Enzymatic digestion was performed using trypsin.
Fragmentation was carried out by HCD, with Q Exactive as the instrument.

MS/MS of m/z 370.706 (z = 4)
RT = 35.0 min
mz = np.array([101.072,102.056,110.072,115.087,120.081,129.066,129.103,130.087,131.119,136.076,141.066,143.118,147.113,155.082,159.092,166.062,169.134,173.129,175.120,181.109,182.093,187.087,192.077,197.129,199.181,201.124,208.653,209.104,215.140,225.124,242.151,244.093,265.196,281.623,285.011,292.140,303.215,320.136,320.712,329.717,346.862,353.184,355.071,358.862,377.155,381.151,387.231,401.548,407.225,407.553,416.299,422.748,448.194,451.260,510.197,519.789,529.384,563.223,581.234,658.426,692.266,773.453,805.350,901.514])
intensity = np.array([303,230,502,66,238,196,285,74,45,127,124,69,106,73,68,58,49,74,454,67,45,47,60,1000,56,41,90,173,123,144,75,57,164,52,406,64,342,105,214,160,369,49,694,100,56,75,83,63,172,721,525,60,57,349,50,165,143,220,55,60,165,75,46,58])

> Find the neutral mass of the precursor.
It is 1478.795 Da, since (m/z − 1.00728) × 4 gives that value.

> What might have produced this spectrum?
ELQAHGADELLKR 0.99

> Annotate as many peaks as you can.
175.12 = y1 | 303.22 = y2 | 416.30 = y3 | 208.65 = y3^2 | 529.38 = y4 | 265.20 = y4^2 | 658.43 = y5 | 329.72 = y5^2 | 773.45 = y6 | 387.23 = y6^2 | 422.75 = y7^2 | 901.51 = y8 | 451.26 = y8^2 | 519.79 = y9^2 | 346.86 = y9^3 | 320.71 = y5-18^2 | 225.12 = b2-18 | 353.18 = b3-18 | 805.35 = b8-17 | 102.06 = a1 | 215.14 = a2 | 244.09 = int. GAD | 381.15 = int. HGAD | 101.07 = imm. Q | 110.07 = imm. H

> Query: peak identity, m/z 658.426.
m/z 658.426 is due to y5, that is, the last 5 residues (ELLKR), charge 1+.

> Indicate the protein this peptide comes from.
Actin-related protein 2/3 complex subunit 2 (ARPC2, O15144), residues 66 to 78.

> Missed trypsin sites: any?
Missed sites: 1, after K12.